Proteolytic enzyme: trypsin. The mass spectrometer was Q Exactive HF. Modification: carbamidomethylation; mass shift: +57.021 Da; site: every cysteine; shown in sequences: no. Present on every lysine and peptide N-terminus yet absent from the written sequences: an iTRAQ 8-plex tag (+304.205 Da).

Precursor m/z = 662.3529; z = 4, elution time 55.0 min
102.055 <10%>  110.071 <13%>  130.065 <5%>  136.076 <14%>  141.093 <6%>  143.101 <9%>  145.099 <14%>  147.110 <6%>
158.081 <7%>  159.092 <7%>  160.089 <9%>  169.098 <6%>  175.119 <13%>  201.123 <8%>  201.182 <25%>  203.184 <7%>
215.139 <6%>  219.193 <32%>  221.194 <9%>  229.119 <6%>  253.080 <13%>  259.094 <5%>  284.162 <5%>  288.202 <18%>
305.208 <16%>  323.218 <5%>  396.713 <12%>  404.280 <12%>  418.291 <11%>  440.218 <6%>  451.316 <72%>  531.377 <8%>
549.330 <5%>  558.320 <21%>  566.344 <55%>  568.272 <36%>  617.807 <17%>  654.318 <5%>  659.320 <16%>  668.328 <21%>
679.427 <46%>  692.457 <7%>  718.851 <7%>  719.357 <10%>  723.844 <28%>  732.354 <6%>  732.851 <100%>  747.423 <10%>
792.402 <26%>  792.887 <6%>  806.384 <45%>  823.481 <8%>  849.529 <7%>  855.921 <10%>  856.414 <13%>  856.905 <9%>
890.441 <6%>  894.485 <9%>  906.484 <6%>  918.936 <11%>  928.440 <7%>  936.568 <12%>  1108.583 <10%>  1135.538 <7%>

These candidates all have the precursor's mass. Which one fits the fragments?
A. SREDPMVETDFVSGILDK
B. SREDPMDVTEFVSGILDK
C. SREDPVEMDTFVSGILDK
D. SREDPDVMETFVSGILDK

Choice B (SREDPMDVTEFVSGILDK).

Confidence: very high, 99%
Peak assignments:
- 102.055: Imm-E
- 201.123: internal-VT
- 229.119: internal-LD
- 396.713: b4++
- 451.316: y1+
- 566.344: y2+
- 568.272: b7++
- 617.807: b8++
- 659.320: b9-H2O++
- 668.328: b9++
- 679.427: y3+
- 723.844: b10-H2O++
- 732.851: b10++
- 747.423: y11-H2O++
- 792.402: b4+
- 806.384: b11++
- 849.529: y5+
- 855.921: b12++
- 890.441: b13-H2O++
- 918.936: b14-H2O++
- 936.568: y6+
- 1135.538: b7+